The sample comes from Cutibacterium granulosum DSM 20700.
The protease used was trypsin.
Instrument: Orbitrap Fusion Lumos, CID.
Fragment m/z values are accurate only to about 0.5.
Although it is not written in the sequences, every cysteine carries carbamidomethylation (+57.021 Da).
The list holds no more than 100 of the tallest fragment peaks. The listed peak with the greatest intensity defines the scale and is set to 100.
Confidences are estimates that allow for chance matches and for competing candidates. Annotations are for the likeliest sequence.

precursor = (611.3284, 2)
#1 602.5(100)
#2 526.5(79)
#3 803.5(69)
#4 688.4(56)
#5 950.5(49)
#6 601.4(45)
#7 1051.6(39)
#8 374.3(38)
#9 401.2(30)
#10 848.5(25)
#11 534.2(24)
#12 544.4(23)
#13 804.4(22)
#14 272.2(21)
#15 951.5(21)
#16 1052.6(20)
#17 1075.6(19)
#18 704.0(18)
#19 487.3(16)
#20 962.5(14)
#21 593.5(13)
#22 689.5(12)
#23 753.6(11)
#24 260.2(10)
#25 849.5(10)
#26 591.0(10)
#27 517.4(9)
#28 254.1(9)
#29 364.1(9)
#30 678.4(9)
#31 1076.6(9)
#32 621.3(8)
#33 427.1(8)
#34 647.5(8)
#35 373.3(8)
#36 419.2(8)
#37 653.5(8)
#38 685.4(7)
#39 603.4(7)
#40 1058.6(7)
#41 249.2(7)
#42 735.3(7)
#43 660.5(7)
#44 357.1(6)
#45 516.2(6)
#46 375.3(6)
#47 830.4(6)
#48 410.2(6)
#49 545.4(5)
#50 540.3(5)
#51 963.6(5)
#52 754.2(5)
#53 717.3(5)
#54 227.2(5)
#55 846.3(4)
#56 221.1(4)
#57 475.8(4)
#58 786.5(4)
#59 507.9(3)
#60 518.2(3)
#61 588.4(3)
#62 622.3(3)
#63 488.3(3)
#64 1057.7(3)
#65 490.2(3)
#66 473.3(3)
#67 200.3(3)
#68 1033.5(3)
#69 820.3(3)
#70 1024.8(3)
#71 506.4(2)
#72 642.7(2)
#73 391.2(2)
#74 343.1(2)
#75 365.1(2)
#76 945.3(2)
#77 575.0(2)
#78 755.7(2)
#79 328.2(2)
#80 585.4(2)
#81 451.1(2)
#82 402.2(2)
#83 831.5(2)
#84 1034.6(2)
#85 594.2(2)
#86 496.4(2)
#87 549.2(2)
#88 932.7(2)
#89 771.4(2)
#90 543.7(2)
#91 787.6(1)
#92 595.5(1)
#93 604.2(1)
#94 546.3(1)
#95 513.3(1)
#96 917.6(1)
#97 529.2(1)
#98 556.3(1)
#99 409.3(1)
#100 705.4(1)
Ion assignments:
m/z 254.1: b3-H2O+
m/z 260.2: y2+
m/z 272.2: b3+
m/z 374.3: y3+
m/z 375.3: y3+ isotope
m/z 391.2: a4+
m/z 401.2: b4-H2O+
m/z 402.2: b4-H2O+ isotope
m/z 419.2: b4+
m/z 475.8: y9++
m/z 487.3: y4+
m/z 488.3: y4+ isotope
m/z 506.4: a5+
m/z 517.4: y10-H2O++
m/z 526.5: y10++
m/z 534.2: b5+
m/z 544.4: y5+
m/z 545.4: y5+ isotope
m/z 601.4: y6+
m/z 602.5: precursor-H2O++
m/z 621.3: b6+
m/z 622.3: b6+ isotope
m/z 678.4: b7+
m/z 688.4: y7+
m/z 689.5: y7+ isotope
m/z 717.3: b8-H2O+
m/z 735.3: b8+
m/z 786.5: y8-NH3+
m/z 787.6: y8-NH3+ isotope
m/z 803.5: y8+
m/z 804.4: y8+ isotope
m/z 830.4: b9-H2O+
m/z 831.5: b9-H2O+ isotope
m/z 848.5: b9+
m/z 849.5: b9+ isotope
m/z 950.5: y9+
m/z 951.5: y9+ isotope
m/z 962.5: b10+
m/z 963.6: b10+ isotope
m/z 1033.5: y10-H2O+
m/z 1051.6: y10+
m/z 1052.6: y10+ isotope
m/z 1057.7: b11-H2O+
m/z 1058.6: b11-NH3+
m/z 1075.6: b11+
m/z 1076.6: b11+ isotope
What it could be:
- GITFDSGGLNIK (0.99)
Elemental formula: C54H88N14O18; Precursor error: +1.8 ppm; Intensity explained: 79%; Bonds covered: 10 of 11; Protein: Probable cytosol aminopeptidase (pepA, A0A9X5LTS8); Location: 275-286; Species: Cutibacterium granulosum; Stretches of unproven order: G1-I2